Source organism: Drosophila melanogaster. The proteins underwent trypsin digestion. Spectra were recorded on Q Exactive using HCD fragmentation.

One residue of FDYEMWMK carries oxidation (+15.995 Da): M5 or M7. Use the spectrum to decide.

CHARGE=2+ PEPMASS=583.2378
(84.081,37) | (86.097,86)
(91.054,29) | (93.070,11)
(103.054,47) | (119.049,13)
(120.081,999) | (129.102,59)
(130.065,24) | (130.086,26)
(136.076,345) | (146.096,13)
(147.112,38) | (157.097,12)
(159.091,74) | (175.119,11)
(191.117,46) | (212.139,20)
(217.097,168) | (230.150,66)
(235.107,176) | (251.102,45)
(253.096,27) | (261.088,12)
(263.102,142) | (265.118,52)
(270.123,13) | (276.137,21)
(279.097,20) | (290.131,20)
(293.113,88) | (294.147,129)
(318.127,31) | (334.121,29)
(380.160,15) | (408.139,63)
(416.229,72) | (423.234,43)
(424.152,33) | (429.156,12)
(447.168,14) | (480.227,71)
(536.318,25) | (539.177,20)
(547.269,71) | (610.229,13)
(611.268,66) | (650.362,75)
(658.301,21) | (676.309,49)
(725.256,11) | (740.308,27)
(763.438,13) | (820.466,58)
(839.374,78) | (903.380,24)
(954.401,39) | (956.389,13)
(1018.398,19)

The position is M7, as in FDYEMWM[+15.9949]K. Looking at y2 at 294.147 and y3 at 480.227, the match is with M7, not with M5.

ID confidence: secure
Peak labels: 120.08 imm F, 136.08 imm Y, 235.11 a2, 263.10 b2, 294.15 y2, 293.11 internal-YE, 839.37 y6-CH4SO, 159.09 imm W, 416.23 y3-CH4SO, 480.23 y3, 547.27 y4-CH4SO, 230.15 y2-CH4SO, 611.27 y4, 408.14 internal-DYE, 129.10 y1-H2O, 265.12 internal-YE-CO, 676.31 y5-CH4SO, 251.10 internal-DY-CO, 954.40 y7-CH4SO, 147.11 y1, 84.08 imm K-NH3, 424.15 internal-YEM, 318.13 internal-MW, 334.12 internal-WM[+15.9949], 740.31 y5, 130.09 y1-NH3, 903.38 y6, 276.14 y2-H2O, 290.13 internal-MW-CO, 279.10 internal-DY, 539.18 internal-DYEM, 1018.40 y7, 447.17 internal-EMW, 610.23 internal-YEMW, 261.09 internal-EM, 429.16 internal-EMW-H2O